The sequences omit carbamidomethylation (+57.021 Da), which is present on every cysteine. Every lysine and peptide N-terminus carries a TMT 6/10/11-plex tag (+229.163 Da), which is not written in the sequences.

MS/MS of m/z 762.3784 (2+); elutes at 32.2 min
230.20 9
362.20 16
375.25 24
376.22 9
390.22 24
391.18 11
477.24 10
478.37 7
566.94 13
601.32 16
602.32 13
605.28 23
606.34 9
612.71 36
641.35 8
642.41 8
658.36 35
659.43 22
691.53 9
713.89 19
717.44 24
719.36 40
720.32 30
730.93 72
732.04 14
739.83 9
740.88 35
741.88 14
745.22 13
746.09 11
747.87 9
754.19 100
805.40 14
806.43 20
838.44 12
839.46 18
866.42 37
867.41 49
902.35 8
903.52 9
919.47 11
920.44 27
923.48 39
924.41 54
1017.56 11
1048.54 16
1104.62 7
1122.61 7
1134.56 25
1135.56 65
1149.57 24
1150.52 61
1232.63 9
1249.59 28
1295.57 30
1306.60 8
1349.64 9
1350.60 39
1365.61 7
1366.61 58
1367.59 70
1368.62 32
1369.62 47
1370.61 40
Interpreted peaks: 754.19 [p-NH3++] | 719.36 [b4] | 923.48 [b6] | 866.42 [b5] | 658.36 [y6] | 1134.56 [y10] | 375.25 [y3] | 1149.57 [b8] | 390.22 [b1] | 605.28 [b3] | 362.20 [a1] | 601.32 [y5] | 805.40 [y7] | 838.44 [a5] | 919.47 [y8] | 477.24 [b2] | 606.34 [b3 isotope] | 1349.64 [b10] | 902.35 [y8-NH3] | 641.35 [y6-NH3]
Best match: CSQNFGPEVTR
Confidence: very strong
Modifications: only the fixed ones; Chemical formula: C61[13C]4H103N18[15N]O21S; Matched intensity: 31%; Bond coverage: 8 of 10; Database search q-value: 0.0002; Protein match: DEP domain-containing protein 1B (DEPDC1B, Q8WUY9); Protein positions: 59-69; Species: Homo sapiens; Measured neutral mass: 1522.742 Da

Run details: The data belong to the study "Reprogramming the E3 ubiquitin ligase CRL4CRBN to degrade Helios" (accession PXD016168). Species: Homo sapiens. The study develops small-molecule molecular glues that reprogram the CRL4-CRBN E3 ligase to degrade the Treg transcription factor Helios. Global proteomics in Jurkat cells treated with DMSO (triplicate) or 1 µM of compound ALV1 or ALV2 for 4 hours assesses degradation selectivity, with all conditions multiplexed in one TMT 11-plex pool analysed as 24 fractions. Sample details: run type: fraction series; strain: Jurkat; material: cells; health: T-cell acute lymphoblastic leukemia cell line; time: 4 hours; tmt channels: vehicle (DMSO) x3, ALV1 1 µM, ALV2 1 µM; fraction: 7. Enzyme used for proteolysis: trypsin. The instrument was Orbitrap Fusion Lumos, and the fragmentation method was CID. The fragment scans are low resolution (about ±0.5 m/z).